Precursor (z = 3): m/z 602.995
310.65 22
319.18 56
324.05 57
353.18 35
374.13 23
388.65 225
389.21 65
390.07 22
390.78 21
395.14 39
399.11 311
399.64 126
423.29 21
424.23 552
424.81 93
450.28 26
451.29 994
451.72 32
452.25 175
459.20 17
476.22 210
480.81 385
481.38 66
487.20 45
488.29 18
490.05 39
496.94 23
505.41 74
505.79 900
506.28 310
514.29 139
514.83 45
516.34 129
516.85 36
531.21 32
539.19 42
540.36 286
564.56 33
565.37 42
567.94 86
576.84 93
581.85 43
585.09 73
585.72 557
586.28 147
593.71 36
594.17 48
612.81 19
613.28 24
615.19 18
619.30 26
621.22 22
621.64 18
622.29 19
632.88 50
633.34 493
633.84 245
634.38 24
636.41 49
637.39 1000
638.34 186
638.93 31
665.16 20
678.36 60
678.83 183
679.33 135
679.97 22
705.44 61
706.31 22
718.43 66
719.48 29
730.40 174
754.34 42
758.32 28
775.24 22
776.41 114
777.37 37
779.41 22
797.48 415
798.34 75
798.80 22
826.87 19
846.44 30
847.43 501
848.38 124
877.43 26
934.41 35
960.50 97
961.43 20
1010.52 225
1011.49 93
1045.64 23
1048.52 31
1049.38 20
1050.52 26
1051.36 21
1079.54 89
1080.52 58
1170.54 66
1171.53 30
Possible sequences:
1. [+304.2071]-TAEVAAYC[+57.0215]WK[+304.2071] (almost certain, 99%)
Modified residues: a TMTpro tag on the N-terminus, carbamidomethylation on C8 and a TMTpro tag on K10 | Chemical formula: C70[13C]14H129N15[15N]4O22S | Monoisotopic mass: 1805.9631 Da | Matched intensity: 61% | Bonds covered: 6 of 9 | From protein: 3-dehydroquinate synthase (aroB, A0A291Q465) | Location: 83-92 | Stretches of unproven order: T1-V4
What each peak is: y1 at 451.29; y2 at 637.39; y3 at 797.48; y3^2+ at 399.11; y4 at 960.50; y4^2+ at 480.81; y5^2+ at 516.34; b4 at 705.44; b5 at 776.41; b5^2+ at 388.65; b6 at 847.43; b6^2+ at 424.23; b7 at 1010.52; b7^2+ at 505.79; b8 at 1170.54; b8^2+ at 585.72; b9^2+ at 678.83; y3-H2O at 779.41; b8-H2O^2+ at 576.84; y2 M+1 at 638.34; b4 M+1 at 706.31; b5 M+1 at 777.37; y3 M+1 at 798.34; b6 M+1 at 848.38; y4 M+1 at 961.43; b7 M+1 at 1011.49; b8 M+1 at 1171.53

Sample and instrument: organism=Streptomyces formicae. Recorded for this sample: material: whole-cell biomass; medium: SFM agar; time: 5 days growth. Proteolysis was carried out with trypsin. Spectra were acquired by CID fragmentation; the instrument was Orbitrap Eclipse. Expect fragment mass errors of up to 0.5 m/z.